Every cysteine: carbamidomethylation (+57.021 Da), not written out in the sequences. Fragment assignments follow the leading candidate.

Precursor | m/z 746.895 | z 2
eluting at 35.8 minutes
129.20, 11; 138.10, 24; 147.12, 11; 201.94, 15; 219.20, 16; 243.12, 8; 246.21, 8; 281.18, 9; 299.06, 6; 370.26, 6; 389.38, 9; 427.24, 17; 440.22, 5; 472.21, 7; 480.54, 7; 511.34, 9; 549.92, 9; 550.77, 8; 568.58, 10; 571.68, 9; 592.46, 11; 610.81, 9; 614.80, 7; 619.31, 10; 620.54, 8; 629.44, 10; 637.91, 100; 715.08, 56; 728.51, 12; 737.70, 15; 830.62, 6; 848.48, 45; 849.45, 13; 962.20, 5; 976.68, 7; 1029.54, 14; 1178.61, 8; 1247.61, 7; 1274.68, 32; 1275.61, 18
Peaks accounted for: 147.12 = y1 +K; 246.21 = y2 +V; 848.48 = y8; 976.68 = y9 +K; 1274.68 = y12 +PSN; 637.91 = y12²⁺; 219.20 = b2 +AM(ox); 1247.61 = b12; 129.20 = y1-H2O; 830.62 = y8-H2O; 299.06 = b3-NH3; 737.70 = precursor-H2O²⁺; 849.45 = y8 M+1; 1275.61 = y12 M+1
Plausible peptides:
* AM(ox)PSNKPLASAYVK | 99%
Modifications: oxidation on M2
Backbone bonds with an ion: 5 of 13

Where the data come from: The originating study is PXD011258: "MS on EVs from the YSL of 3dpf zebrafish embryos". Biological source: Danio rerio. Recorded for this sample: material: extracellular vesicles. Proteins were proteolysed with trypsin. Tandem mass spectra were obtained on LTQ Orbitrap by means of HCD fragmentation. The fragment scans are low resolution (about ±0.5 m/z).